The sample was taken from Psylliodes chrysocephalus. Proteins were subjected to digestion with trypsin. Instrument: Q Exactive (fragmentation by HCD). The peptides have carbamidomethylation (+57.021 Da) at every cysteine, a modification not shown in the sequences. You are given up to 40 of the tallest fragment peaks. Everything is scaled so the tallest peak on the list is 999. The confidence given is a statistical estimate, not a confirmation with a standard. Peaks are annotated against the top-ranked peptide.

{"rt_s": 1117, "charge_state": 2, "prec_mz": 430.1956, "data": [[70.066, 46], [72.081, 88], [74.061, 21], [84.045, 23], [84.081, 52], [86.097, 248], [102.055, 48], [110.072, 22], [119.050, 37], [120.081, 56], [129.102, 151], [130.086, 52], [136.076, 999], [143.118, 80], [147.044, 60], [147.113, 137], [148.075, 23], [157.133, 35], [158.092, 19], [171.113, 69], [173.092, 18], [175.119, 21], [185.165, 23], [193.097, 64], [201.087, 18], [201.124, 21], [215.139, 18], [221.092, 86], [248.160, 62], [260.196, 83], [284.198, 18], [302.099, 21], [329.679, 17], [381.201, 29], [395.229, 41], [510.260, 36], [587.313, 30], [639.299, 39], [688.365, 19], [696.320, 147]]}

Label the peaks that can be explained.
{"136.076": "immonium Y", "129.102": "y1-H2O", "696.320": "y6", "147.113": "y1", "221.092": "b2", "193.097": "a2", "248.160": "y2", "120.081": "immonium F", "130.086": "y1-NH3", "84.081": "immonium K-NH3", "102.055": "immonium E", "395.229": "y3", "639.299": "y5", "510.260": "y4", "84.045": "immonium E-H2O", "74.061": "immonium T", "302.099": "GED internal"}

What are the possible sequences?
1) YGEDFTK - near certain

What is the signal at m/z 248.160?
m/z 248.160 represents y2, namely the last 2 residues (TK), charge 1+.

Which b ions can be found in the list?
b2.

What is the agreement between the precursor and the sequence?
Referenced to the computed m/z of 430.1953, the error is +0.8 ppm.

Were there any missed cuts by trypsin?
Missed cleavages: none.